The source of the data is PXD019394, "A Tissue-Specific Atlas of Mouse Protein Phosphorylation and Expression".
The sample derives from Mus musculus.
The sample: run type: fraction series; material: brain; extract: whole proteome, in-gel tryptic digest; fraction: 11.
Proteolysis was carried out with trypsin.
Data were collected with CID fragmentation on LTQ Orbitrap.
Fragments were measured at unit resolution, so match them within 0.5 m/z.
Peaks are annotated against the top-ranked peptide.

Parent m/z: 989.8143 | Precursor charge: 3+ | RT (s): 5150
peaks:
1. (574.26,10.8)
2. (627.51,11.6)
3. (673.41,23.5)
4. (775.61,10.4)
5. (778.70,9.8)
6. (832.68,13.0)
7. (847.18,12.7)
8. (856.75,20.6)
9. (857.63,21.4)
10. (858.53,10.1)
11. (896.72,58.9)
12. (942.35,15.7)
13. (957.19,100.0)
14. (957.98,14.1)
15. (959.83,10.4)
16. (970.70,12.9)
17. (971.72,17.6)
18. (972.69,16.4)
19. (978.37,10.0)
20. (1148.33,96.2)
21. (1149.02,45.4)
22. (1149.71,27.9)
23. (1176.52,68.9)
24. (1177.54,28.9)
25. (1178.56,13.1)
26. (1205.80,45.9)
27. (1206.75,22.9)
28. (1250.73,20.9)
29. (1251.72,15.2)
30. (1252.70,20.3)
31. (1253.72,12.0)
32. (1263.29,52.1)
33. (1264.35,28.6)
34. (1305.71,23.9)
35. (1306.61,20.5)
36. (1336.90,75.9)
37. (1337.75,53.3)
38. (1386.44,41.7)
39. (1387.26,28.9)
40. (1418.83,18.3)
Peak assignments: 978.37 -> y9 | 1176.52 -> y11 | 1305.71 -> y12 | 1418.83 -> y13 | 778.70 -> y14 2+ | 942.35 -> y17 2+ | 1148.33 -> y21 2+ | 1205.80 -> y22 2+ | 1263.29 -> y23 2+ | 1336.90 -> y24 2+ | 1386.44 -> y25 2+ | 957.19 -> y26 3+ | 673.41 -> b6 | 970.70 -> b9 | 775.61 -> b14 2+ | 896.72 -> b16 2+ | 1177.54 -> y11 M+1 | 1306.61 -> y12 M+1
Best hit: VPVFDDPAEDLLTHLEPTC(cam)AAMEAAVR (probable)
Theoretical neutral mass: 2966.4154 Da
Intensity explained: 61%
Bonds covered: 13 of 26
Protein match: Dual specificity phosphatase 28 (Dusp28, Q8BTR5)
Position in protein: 60-86
Taxon: Mus musculus
Neutral mass: 2966.421 Da
Order not shown by the fragments: P7-E9, L11-T13, P17-T18, C19-R27